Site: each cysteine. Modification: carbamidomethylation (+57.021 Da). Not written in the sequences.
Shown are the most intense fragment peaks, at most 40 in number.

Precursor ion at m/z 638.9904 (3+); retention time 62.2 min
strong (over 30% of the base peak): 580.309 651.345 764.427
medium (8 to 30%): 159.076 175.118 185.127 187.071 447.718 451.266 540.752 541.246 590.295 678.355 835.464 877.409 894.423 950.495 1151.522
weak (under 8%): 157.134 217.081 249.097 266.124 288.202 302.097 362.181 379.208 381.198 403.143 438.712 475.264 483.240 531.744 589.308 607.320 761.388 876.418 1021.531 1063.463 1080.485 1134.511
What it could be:
#1 QHLLDATDADALAEYIR [0.99]
PTMs: none
Mass error: +0.6 ppm
Intensity explained: 98%
Cleavages seen: 13 of 16
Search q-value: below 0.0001
Neutral mass: 1913.949 Da
Order not fixed by the main ion series: Q1-H2, L4-D5, T7-D8
Identified fragments:
175.118,y_1
288.202,y_2
451.266,y_3
580.309,y_4
651.345,y_5
764.427,y_6
835.464,y_7
950.495,y_8
1021.531,y_9
266.124,b_2
379.208,b_3
607.320,b_5
678.355,b_6
894.423,b_8
447.718,b_8^2+
483.240,b_9^2+
1080.485,b_10
540.752,b_10^2+
1151.522,b_11
249.097,b_2-NH3
362.181,b_3-NH3
475.264,b_4-NH3
589.308,b_5-H2O
590.295,b_5-NH3
761.388,b_7-H2O
381.198,b_7-H2O^2+
876.418,b_8-H2O
877.409,b_8-NH3
438.712,b_8-H2O^2+
1063.463,b_10-NH3
531.744,b_10-H2O^2+
1134.511,b_11-NH3
157.134,int(AL-CO)
159.076,int(DA-CO)
185.127,int(AL)
187.071,int(DA)
217.081,int(TD)
302.097,int(DAD)
403.143,int(DATD)

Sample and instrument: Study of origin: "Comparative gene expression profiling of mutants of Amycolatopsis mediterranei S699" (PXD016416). The specimen is from Amycolatopsis mediterranei S699. Sample details: material: cells. Proteolysis: trypsin. Data acquired on Q Exactive.